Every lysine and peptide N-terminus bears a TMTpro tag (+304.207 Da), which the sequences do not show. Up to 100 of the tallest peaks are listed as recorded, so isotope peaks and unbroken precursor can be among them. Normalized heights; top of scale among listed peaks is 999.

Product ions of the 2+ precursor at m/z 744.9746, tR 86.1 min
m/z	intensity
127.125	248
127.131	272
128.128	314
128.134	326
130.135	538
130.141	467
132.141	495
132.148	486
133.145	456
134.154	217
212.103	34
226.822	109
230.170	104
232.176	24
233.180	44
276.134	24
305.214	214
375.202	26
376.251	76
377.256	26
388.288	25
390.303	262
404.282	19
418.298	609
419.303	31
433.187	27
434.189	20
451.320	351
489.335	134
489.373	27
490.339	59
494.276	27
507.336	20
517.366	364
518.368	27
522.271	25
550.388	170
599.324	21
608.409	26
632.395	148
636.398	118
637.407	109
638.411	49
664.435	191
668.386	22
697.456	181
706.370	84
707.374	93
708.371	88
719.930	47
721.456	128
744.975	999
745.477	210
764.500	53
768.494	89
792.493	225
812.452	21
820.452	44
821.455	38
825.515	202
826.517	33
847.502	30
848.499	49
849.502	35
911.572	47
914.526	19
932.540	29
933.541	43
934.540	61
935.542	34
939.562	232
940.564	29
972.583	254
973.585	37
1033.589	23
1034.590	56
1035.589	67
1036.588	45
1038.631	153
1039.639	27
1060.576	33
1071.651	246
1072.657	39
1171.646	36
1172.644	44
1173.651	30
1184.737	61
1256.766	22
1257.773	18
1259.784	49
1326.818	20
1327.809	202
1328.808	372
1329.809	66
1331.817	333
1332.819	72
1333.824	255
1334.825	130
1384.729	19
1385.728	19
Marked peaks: 451.320 is y1 +K; 550.388 is y2 +V; 697.456 is y3 +F; 768.494 is y4 +A; 825.515 is y5 +G; 972.583 is y6 +F; 1071.651 is y7 +V; 418.298 is b1 +I; 517.366 is b2 +V; 664.435 is b3 +F; 721.456 is b4 +G; 792.493 is b5 +A; 939.562 is b6 +F; 1038.631 is b7 +V; 390.303 is a1; 489.373 is a2; 764.500 is a5; 911.572 is a6; 744.975 is prec^2; 276.134 is internal-FGA; 375.202 is internal-VFGA; 305.214 is whole tag; 127.125 is tag reporter; 127.131 is tag reporter; 128.128 is tag reporter; 128.134 is tag reporter; 130.135 is tag reporter; 130.141 is tag reporter; 132.141 is tag reporter; 132.148 is tag reporter; 133.145 is tag reporter; 134.154 is tag reporter; 419.303 is b1+i; 518.368 is b2+i; 745.477 is prec^2+i; 826.517 is y5+i; 940.564 is b6+i; 973.585 is y6+i; 1039.639 is b7+i; 1072.657 is y7+i
Peptide: IVFGAFVK
Confidence: 0.99
Other candidates: none in contention
Mods: only the fixed ones | Chemical formula: C61[13C]14H119N11[15N]4O15 | Bonds covered: 7 of 7 | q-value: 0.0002 | Protein match: Transcription elongation factor GreA (greA, Q6ML22) | Order taken from the database: none
Probably co-isolated: AIFPNPDHTLLPGMFVR, 3+, precursor 743.74. Ions: 489.335 is b2; 706.370 is y6; 847.502 is b5; 932.540 is y8; 1033.589 is y9

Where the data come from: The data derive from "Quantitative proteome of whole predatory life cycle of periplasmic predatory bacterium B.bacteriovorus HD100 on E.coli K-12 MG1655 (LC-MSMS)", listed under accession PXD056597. The analysed material came from Bdellovibrio bacteriovorus HD100. The sample: strain: HD100 and K-12 MG1655; material: cell pellet; genotype: wild type; medium: Ca/HEPES buffer. Enzymatic digestion was performed using trypsin. Source instrument: Orbitrap Fusion Lumos.